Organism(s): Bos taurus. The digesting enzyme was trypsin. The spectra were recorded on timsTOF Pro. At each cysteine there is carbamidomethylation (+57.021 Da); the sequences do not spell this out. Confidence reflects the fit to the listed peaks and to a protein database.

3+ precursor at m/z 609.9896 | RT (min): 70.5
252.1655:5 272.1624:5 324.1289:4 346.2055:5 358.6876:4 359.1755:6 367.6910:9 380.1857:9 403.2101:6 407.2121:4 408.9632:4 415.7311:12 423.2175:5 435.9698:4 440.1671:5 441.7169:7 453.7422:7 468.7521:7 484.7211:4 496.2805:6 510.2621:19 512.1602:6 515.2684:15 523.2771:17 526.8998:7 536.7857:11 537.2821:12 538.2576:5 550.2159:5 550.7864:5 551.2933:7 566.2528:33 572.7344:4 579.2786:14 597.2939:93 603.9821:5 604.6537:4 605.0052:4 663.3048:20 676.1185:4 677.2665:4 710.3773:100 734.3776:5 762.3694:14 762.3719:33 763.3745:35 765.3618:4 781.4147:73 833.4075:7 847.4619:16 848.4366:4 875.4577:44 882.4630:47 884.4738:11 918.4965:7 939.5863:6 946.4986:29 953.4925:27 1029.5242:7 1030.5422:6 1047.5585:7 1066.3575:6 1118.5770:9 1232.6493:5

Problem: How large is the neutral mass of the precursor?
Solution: Result 1826.947 Da; calc: (m/z − 1.00728) × 3.

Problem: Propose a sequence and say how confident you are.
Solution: {"LEHGEPVLATAISSFTR": 0.99}

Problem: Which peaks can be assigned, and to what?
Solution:
int EHG: 324.1289
b3: 380.1857
y4: 510.2621
b10-H2O(2+): 515.2684
a5: 538.2576
b11-H2O(2+): 550.7864
b5: 566.2528
y5-H2O: 579.2786
y5: 597.2939
prec-H2O(3+): 603.9821
b6: 663.3048
y6: 710.3773
a7: 734.3776
b7: 762.3719
y7: 781.4147
a8: 847.4619
b8: 875.4577
y8: 882.4630
a9: 918.4965
b9: 946.4986
y9: 953.4925
b10-H2O: 1029.5242
b11: 1118.5770

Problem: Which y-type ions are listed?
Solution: y4, y5, y6, y7, y8 and y9.